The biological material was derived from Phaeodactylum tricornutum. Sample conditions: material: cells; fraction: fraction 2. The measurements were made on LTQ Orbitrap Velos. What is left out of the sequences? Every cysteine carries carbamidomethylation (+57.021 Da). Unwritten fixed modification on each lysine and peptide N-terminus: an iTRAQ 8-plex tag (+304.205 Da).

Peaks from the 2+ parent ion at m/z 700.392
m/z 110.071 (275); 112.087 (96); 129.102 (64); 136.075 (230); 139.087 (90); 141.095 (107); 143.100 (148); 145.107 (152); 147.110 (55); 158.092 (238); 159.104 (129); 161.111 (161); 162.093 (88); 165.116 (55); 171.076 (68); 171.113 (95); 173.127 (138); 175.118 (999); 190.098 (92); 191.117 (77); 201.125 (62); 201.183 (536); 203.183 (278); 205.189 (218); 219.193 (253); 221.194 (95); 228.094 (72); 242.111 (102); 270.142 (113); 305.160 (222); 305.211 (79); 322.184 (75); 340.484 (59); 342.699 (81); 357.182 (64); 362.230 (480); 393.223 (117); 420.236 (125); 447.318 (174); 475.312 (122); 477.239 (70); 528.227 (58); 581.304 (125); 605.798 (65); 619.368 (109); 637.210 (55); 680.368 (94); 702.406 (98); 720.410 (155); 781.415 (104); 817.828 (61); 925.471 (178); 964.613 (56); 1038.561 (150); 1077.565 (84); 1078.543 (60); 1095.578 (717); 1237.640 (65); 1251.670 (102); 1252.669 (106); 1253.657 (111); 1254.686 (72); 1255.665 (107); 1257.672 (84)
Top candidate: GLGSTVSTAFR
Estimated confidence: 99%
Chemical formula: C54[13C]7H102N17[15N]O19
Share of listed intensity explained: 38%
Annotated peaks: {"immonium R-NH3": 112.087, "y1-NH3": 158.092, "y1": 175.118, "y2-NH3": 305.160, "tag ion": 305.211, "y2": 322.184, "b1": 362.230, "y3": 393.223, "a2": 447.318, "b2": 475.312, "y4-NH3": 477.239, "y5": 581.304, "b4": 619.368, "y6": 680.368, "b5-H2O": 702.406, "b5": 720.410, "y7": 781.415, "y9": 925.471, "y10": 1038.561}